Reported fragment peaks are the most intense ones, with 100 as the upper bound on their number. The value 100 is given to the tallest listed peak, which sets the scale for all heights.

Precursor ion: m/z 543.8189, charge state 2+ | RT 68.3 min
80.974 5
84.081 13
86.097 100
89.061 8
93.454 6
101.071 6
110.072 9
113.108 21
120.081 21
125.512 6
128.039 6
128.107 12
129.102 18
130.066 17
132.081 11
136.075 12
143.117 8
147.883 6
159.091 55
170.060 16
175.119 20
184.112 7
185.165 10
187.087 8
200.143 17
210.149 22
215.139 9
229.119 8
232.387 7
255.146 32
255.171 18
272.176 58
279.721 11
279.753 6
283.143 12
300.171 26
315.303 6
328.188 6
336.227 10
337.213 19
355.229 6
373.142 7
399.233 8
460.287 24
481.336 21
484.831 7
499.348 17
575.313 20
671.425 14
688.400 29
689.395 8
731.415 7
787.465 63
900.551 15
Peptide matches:
#1 WLVLDLATR [0.99]
Mods: none
Chemical formula: C51H83N13O13
Precursor error: -0.1 ppm
Explained intensity: 47%
Backbone bonds with an ion: 6 of 8
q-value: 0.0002
Species: Elysia crispata
Measured neutral mass: 1085.623 Da
Peak assignments: 86.10 imm(L/I) | 159.09 imm(W) | 175.12 y1+ | 229.12 internal LD | 272.18 a2+ | 300.17 b2+ | 328.19 internal VLD | 399.23 b3+ | 460.29 y4+ | 575.31 y5+ | 688.40 y6+ | 787.47 y7+ | 900.55 y8+

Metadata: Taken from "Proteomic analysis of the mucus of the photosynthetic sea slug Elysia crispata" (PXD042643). Sample: Elysia crispata. Mucus extracted in Tris/urea/SDS buffer, reduced, alkylated, acetone-precipitated; SDS-PAGE, in-gel trypsin digestion; nanoLC (EASY-Spray C18, 120 min gradient) on Q Exactive Orbitrap MS/MS. Experimental condition: material: mucus; time: adult. The protease here was trypsin. Mass spectrometer: Q Exactive. Fragmentation method: HCD.